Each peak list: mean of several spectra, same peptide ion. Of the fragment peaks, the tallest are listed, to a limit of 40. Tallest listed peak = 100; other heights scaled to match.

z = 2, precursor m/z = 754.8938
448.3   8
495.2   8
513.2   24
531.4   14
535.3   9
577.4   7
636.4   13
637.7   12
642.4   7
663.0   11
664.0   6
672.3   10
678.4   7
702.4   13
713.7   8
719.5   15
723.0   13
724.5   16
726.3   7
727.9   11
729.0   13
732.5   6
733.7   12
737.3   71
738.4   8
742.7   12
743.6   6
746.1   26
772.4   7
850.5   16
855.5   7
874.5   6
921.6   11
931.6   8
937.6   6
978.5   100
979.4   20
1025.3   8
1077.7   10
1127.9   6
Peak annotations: 448.3: y4; 513.2: b5-H2O; 531.4: b5; 535.3: y5; 636.4: y6; 642.4: b7-NH3; 719.5: y7-H2O; 737.3: y7; 738.4: y7 M+1; 746.1: parent-H2O++; 772.4: b8; 850.5: y8; 855.5: b9-H2O; 921.6: y9; 978.5: y10; 979.4: y10 M+1; 1077.7: y11
Leading candidate: SENTVGAITTSLSTK 99%
Calculated mass: 1507.7730 Da
Share of listed intensity explained: 63%
Protein's organism: Schizosaccharomyces pombe
Order taken from the database: S1-T4, L12-K15

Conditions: In terms of species, the sample is from Schizosaccharomyces pombe. Fragmentation method: CID. Fragment tolerance: 0.5 m/z.